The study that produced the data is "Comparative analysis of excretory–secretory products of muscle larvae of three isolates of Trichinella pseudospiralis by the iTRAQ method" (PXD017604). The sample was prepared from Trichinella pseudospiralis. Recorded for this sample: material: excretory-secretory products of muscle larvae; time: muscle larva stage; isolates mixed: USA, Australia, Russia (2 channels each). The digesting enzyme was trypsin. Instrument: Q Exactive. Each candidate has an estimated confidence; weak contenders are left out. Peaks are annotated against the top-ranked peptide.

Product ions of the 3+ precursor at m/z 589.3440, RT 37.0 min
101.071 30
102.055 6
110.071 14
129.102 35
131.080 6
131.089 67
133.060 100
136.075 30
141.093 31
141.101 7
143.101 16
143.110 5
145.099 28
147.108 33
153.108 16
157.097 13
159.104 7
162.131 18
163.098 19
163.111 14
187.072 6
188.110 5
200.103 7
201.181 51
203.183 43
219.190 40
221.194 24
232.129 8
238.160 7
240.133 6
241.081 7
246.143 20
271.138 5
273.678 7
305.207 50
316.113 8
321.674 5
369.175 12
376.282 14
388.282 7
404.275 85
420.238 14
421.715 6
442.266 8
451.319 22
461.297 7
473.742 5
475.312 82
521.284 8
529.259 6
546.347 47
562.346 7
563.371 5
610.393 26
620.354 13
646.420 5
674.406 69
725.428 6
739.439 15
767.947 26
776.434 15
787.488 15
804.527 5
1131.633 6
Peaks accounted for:
  133.060 y1
  232.129 y2
  404.275 b1
  475.312 b2
  546.347 b3
  674.406 b4
  787.488 b5
  610.393 b6(2+)
  739.439 b8(2+)
  767.947 b9(2+)
  271.138 y3-18
  376.282 a1
  101.071 immonium Q
  102.055 immonium E
  305.207 whole tag
Shortlist:
* (itraq8)-VAAQLK(itraq8)EEGVN (99%)
Mods: an iTRAQ 8-plex tag on the N-terminus and an iTRAQ 8-plex tag on K6
Chemical formula: C63[13C]14H132N20[15N]2O24
Calculated monoisotopic mass: 1765.0195 Da
Share of listed intensity explained: 43%
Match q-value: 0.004
Precursor neutral mass: 1765.010 Da
Termini: one end was not made by the enzyme
Order not shown by the fragments: none